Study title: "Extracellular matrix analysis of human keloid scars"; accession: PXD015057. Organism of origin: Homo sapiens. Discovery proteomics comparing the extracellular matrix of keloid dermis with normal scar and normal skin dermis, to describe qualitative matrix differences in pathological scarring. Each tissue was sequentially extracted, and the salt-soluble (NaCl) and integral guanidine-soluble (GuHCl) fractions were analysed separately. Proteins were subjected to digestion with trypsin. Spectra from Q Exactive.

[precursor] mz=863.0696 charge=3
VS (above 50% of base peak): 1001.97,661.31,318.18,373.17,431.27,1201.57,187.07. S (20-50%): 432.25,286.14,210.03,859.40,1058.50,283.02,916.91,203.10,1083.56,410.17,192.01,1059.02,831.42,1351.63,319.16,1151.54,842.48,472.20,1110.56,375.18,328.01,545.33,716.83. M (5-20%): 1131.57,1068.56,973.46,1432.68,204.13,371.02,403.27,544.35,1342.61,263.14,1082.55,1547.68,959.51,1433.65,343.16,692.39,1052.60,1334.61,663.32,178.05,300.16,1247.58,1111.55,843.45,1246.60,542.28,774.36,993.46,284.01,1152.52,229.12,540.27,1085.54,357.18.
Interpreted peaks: {"661.31": "y7", "831.42": "y9 +GL", "959.51": "y10 +K", "1131.57": "y12 +GD", "1246.60": "y13 +D", "716.83": "y15^2+ +GE", "1547.68": "y16 +D", "859.40": "y18^2+ +GL", "916.91": "y19^2+ +D", "973.46": "y20^2+ +L", "1001.97": "y21^2+ +G", "1058.50": "y22^2+ +I", "1151.54": "y24^2+ +GE", "187.07": "b2 +GE", "286.14": "b3 +V", "343.16": "b4 +G", "472.20": "b5 +E", "993.46": "y21-NH3^2+", "300.16": "GEI internal", "357.18": "GEIG internal"}
Possible peptides: {"GEVGEIGLDGLDGEDGDKGLPGSSGEK": "almost certain, 99%"}
Chemical formula: C106H171N29O46; Calculated mass: 2586.1933 Da; Protein match: Collagen alpha-3(VI) chain (COL6A3, P12111); Protein positions: 2104-2130; Precursor neutral mass: 2586.187 Da; Order taken from the database: G1-E2, G10-L11, G13-E14, G16-D17, G19-L20, P21-K27